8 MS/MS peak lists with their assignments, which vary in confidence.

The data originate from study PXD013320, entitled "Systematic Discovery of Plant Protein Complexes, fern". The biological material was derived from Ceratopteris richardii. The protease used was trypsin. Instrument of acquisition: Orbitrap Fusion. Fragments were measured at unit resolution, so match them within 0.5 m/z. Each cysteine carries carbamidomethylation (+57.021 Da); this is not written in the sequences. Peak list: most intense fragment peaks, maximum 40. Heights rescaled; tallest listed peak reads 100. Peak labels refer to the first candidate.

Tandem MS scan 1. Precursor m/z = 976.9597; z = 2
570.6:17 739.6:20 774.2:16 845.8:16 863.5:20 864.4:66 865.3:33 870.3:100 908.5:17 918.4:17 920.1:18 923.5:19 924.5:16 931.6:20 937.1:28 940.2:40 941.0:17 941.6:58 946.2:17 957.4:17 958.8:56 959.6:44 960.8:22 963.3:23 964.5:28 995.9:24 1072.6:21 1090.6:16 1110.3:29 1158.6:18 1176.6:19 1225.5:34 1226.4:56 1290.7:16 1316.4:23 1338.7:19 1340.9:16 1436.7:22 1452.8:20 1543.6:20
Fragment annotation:
mz,ion
864.4,y8
963.3,y9 +V
1110.3,y10 +F
1225.5,y11 +D
1338.7,y12 +L
1452.8,y13 +N
1176.6,b10
1290.7,b11 +N
1072.6,b9-NH3
1158.6,b10-H2O
865.3,y8 M+1
Peptide: VSQWNLDFVSNSEQGSR 99%
Precursor mass error: +1.2 ppm

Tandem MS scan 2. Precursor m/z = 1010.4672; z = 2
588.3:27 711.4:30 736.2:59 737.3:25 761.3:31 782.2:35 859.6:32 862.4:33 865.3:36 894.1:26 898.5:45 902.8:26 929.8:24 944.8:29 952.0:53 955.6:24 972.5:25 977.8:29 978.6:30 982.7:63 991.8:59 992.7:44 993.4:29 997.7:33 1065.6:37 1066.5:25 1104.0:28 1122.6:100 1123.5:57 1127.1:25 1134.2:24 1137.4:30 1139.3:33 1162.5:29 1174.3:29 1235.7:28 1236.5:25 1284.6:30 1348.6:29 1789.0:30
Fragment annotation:
mz,ion
736.2,y7
865.3,y8 +E
978.6,y9 +L
1065.6,y10 +S
1122.6,y11 +G
1235.7,y12 +L
1348.6,y13 +L
898.5,b7
955.6,b8 +G
1284.6,b11 +SLE
1789.0,b16
737.3,y7 M+1
1066.5,y10 M+1
1123.5,y11 M+1
1236.5,y12 M+1
Peptide: YDYTELLGSLEGNEGFGR 90%
Precursor mass error: -1.1 ppm | Organism: Ceratopteris richardii

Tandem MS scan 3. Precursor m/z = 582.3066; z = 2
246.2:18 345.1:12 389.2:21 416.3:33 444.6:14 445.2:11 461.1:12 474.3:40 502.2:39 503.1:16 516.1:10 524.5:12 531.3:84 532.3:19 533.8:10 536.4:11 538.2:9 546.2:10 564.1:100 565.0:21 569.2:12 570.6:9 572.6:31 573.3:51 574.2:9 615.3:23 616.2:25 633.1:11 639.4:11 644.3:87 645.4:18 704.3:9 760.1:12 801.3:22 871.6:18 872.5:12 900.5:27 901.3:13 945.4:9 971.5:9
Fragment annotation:
mz,ion
246.2,y2 +AR
416.3,y4 +AV
531.3,y5 +D
644.3,y6 +L
871.6,y8 +NL
389.2,b3-H2O
502.2,b4-H2O
615.3,b5-H2O
801.3,b7-H2O
900.5,b8-H2O
971.5,b9-H2O
573.3,p-H2O++
503.1,b4-H2O M+1
532.3,y5 M+1
645.4,y6 M+1
872.5,y8 M+1
901.3,b8-H2O M+1
Peptide: EYNLLDAVAR 99%
Precursor mass error: +0.4 ppm

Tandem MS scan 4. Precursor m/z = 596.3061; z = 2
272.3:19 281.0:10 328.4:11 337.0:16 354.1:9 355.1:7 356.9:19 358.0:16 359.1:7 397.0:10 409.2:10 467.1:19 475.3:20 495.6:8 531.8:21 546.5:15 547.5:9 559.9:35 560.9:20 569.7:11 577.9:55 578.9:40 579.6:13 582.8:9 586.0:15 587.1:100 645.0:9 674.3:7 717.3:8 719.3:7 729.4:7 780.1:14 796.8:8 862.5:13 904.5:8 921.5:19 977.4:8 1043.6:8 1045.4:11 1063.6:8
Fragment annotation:
mz,ion
475.3,y5
546.5,y6 +A
862.5,y9 +GCV
717.3,b7
1045.4,b11
587.1,p-H2O++
Peptide: VTEGCVASVAAK 90%
Precursor mass error: +0.9 ppm

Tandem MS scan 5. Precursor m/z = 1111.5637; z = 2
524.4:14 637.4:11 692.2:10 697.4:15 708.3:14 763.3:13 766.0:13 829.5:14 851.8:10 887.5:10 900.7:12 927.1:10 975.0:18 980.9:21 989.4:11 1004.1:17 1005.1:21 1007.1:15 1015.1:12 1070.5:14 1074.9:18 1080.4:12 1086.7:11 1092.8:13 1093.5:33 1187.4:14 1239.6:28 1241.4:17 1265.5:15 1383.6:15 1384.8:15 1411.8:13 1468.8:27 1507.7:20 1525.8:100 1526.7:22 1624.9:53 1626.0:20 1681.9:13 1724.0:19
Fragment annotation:
mz,ion
524.4,y4
637.4,y5 +L
1239.6,y11
1411.8,y13 +GD
1468.8,y14 +G
1525.8,y15 +G
1624.9,y16 +V
1724.0,y17 +V
697.4,b7
1507.7,y15-H2O
1681.9,b18-NH3
1526.7,y15 M+1
1626.0,y16 M+1
Peptide: GQELAVVGGGDTATEEALYLTK 65%; else GQELAVVGGGDTATEEAIYLTK 25%
Mass alone cannot separate the I and L versions.

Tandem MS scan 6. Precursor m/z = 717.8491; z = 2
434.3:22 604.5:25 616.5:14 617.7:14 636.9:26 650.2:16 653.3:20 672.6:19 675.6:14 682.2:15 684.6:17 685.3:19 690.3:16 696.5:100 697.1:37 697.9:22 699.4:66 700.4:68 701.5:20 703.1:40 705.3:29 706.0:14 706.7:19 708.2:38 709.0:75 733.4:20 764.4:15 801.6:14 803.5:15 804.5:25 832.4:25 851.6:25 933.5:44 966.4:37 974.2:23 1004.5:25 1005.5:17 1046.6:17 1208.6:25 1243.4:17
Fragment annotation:
mz,ion
434.3,y4
675.6,y6 +QL
804.5,y7 +E
1004.5,y9 +SI
709.0,p-H2O++
1005.5,y9 M+1
Peptide: TDDVSIEQLGMAR 90%
Precursor mass error: +1.1 ppm | Organism: Ceratopteris richardii

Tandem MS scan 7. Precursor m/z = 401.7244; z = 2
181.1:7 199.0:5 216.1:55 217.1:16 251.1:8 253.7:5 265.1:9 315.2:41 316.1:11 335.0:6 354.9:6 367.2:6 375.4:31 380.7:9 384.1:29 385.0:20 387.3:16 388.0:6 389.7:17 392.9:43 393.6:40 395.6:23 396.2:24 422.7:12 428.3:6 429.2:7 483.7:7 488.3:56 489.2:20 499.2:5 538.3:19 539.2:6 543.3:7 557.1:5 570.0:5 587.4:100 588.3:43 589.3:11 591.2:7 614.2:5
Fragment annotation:
mz,ion
488.3,y4
587.4,y5 +V
216.1,b2 +SQ
315.2,b3 +V
428.3,b4 +L
199.0,b2-NH3
392.9,p-H2O++
489.2,y4 M+1
588.3,y5 M+1
Peptide: SQVLEAR 90%
Precursor mass error: -0.3 ppm | Organism: Ceratopteris richardii

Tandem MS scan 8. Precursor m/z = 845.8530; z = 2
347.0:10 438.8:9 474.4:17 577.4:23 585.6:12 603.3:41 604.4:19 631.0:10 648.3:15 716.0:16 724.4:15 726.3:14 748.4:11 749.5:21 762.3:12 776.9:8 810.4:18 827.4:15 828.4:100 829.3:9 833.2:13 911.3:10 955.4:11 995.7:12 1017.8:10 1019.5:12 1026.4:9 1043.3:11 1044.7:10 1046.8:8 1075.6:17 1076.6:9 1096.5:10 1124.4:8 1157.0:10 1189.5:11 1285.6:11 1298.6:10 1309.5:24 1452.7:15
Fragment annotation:
mz,ion
577.4,y5
648.3,y6 +A
762.3,y7 +N
833.2,y8 +A
1189.5,y12
1043.3,b10
1298.6,b13 +APS
911.3,b9-H2O
1026.4,b10-NH3
1096.5,b11-H2O
Peptide: DEEQDGPSANAPSSMR 90%
Precursor mass error: +0.8 ppm | Organism: Ceratopteris richardii